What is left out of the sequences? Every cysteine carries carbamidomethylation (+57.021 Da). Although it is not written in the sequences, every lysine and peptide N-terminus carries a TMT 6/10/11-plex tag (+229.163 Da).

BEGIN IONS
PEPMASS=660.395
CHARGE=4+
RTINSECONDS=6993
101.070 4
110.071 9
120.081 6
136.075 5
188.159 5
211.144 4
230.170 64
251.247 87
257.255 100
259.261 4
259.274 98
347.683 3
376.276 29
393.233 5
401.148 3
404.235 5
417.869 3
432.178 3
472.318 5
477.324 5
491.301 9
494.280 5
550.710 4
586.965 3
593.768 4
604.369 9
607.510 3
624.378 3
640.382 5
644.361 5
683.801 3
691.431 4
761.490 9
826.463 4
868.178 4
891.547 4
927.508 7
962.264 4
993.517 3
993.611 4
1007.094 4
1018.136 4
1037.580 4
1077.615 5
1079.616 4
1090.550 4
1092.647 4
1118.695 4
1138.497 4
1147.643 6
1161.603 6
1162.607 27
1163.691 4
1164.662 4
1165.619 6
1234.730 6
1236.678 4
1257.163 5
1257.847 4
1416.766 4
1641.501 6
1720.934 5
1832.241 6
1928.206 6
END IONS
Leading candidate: SSKPIFQSAADSLKDK
P(correct): 90%
Formula: C107[13C]16H204N24[15N]4O34; Calculated monoisotopic mass: 2637.5513 Da; Bonds covered: 7 of 15; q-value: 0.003; Order not shown by the fragments: S1-S2, P4-F6, Q7-A9, D11-K14
Identified fragments:
101.07,Q immonium
120.08,F immonium
230.17,cleaved tag
376.28,y1
404.24,b2
472.32,y4-H2O 2+
491.30,y2
761.49,b3
1118.70,b6
1163.69,y6
1234.73,y7

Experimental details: This sample is of Mytilus galloprovincialis origin. Sample conditions: run type: fraction series; material: gills; mixed conditions: control, solvent control (acetone) and TDCPP 10 µg/L at 7 and 28 days; extract: high pH reversed-phase peptide fraction; fraction: fraction 7. The digest was prepared with trypsin. Mass spectrometer used: LTQ Orbitrap Elite.